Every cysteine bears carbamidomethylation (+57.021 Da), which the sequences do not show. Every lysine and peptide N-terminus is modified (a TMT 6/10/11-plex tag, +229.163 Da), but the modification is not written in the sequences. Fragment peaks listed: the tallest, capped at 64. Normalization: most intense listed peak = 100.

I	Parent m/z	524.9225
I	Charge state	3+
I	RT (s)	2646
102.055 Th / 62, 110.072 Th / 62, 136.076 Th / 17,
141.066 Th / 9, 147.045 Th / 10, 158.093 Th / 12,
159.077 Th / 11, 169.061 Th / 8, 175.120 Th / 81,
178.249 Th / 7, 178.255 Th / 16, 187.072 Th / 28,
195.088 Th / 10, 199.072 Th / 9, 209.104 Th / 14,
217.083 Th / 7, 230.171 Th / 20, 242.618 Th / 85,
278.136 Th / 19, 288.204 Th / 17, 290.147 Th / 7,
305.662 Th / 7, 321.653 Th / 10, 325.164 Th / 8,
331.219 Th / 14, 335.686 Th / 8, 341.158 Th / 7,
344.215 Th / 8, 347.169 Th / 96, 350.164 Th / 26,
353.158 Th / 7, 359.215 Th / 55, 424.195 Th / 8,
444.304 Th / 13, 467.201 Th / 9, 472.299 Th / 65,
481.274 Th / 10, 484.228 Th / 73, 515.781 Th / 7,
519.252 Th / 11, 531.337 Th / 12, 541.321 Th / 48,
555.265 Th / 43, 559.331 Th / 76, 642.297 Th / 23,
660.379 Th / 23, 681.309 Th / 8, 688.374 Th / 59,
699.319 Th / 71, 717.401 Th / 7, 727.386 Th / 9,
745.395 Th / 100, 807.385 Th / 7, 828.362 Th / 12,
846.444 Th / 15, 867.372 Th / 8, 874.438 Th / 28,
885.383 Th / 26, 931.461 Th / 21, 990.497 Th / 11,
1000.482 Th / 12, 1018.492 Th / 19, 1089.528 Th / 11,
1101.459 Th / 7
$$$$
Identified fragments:
E immonium	102.055
H immonium	110.072
int. SA-H2O	141.066
y1-NH3	158.093
int. SA	159.077
y1	175.120
int. Q[Deamidated]G	187.072
int. HG	195.088
int. SQ[Deamidated]-H2O	199.072
int. AH	209.104
int. SQ[Deamidated]	217.083
cleaved tag	230.171
y4²⁺	242.618
y5²⁺	278.136
y2	290.147
y6²⁺	321.653
a1	331.219
y7-H2O²⁺	341.158
y3	347.169
y7²⁺	350.164
int. GSAH	353.158
b1	359.215
a2	444.304
y4-NH3	467.201
b2	472.299
y4	484.228
a3	531.337
b3-H2O	541.321
y5	555.265
b3	559.331
y6	642.297
a4	660.379
y7-H2O	681.309
b4	688.374
y7	699.319
a5	717.401
b5-H2O	727.386
b5	745.395
y8	828.362
a6	846.444
y9-H2O	867.372
b6	874.438
y9	885.383
b7	931.461
a8	990.497
b8-H2O	1000.482
b8	1018.492
b9	1089.528
y11	1101.459
Peptide: ELSQ[Deamidated]GEGSAHGDR (confident)
PTMs: deamidation on Q4; Formula: C60[13C]4H102N19[15N]O26; Calculated monoisotopic mass: 1571.7379 Da; Error: +5.0 ppm; Explained intensity: 91%; Bonds covered: 12 of 12; Source protein: Carbamoyl phosphate synthase small chain (carA, B8FT11); Protein's organism: Desulfitobacterium hafniense; Residues the ladder does not order: none

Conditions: The origin of the sample is Desulfitobacterium hafniense DCB-2. Conditions of this sample: strain: DCB-2; material: cells; extract: OFF-Gel peptide fraction; fraction: 01. Digestion of the proteins employed trypsin. The instrument was Orbitrap Fusion Lumos, and the fragmentation method was HCD.